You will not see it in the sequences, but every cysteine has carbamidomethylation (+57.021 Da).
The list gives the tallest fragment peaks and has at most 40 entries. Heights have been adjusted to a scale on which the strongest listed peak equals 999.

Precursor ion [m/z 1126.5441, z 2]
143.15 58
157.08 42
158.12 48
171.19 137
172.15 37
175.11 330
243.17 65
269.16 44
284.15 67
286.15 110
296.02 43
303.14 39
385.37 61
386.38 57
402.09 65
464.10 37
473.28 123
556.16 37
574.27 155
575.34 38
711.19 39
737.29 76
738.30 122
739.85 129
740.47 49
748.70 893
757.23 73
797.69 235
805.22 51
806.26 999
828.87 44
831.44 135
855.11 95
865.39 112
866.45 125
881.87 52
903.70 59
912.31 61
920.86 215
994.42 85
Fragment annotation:
y1 175.11
y2 303.14
y3 402.09
y4 473.28
y5 574.27
y6 737.29
y7 865.39
y8 994.42
y12^2+ 748.70
y13^2+ 806.26
y15^2+ 920.86
b2 171.19
b3 284.15
b7 757.23
y1-18 157.08
y1-17 158.12
y2-17 286.15
a2 143.15
y12-18^2+ or y12-17^2+ 739.85
y5 M+1 575.34
Candidate: VALENDDRSEEEKYTAVQR, probability 99%
Molecular formula: C93H150N28O37; Explained intensity: 72%; Bond coverage: 13 of 18; Neutral mass: 2251.074 Da

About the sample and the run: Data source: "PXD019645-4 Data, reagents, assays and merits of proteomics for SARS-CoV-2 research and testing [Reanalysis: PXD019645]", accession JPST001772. Digestion of the proteins employed trypsin. The mass spectrometer was Orbitrap Fusion Lumos. Fragment masses are of low resolution, good to about 0.5 m/z.